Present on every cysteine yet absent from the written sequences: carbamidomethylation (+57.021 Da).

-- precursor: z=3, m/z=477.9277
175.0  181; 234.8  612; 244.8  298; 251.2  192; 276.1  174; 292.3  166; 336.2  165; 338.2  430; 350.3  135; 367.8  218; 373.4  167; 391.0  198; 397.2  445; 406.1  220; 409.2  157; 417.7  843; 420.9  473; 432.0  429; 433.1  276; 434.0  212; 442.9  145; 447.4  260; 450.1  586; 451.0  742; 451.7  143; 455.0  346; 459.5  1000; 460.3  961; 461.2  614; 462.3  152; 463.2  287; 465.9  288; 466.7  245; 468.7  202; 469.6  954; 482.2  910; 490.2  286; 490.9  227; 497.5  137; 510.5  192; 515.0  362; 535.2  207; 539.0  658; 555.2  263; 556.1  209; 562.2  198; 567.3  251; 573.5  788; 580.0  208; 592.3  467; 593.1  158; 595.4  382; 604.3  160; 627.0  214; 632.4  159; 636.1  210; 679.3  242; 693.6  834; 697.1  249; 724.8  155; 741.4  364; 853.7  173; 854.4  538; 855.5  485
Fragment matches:
175.0 → y1
276.1 → y2
417.7 → y7 2+
482.2 → y8 2+
539.0 → y9 2+
595.4 → y10 2+
397.2 → y10 3+
338.2 → b3-H2O
Peptide call: EILLEDISKDTR
Reliability: confident
PTMs: none
Calculated monoisotopic mass: 1430.7617 Da
Mass error: -0.3 ppm
Matched intensity: 18%
Backbone bonds with an ion: 6 of 11
Precursor neutral mass: 1430.761 Da
Residues whose order the peaks leave open: E1-I2, D6-D10

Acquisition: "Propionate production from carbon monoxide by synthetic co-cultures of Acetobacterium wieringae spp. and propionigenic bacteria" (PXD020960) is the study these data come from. Organisms in this study: Acetobacterium wieringae and Anaerotignum neopropionicum DSM 3847. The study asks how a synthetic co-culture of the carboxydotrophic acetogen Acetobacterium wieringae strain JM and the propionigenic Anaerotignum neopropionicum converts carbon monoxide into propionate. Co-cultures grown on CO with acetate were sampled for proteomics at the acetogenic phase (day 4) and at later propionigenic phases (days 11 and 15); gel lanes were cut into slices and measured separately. The proteins had been digested by trypsin. Setup: LTQ Orbitrap, CID. The fragment scans are low resolution (about ±0.5 m/z).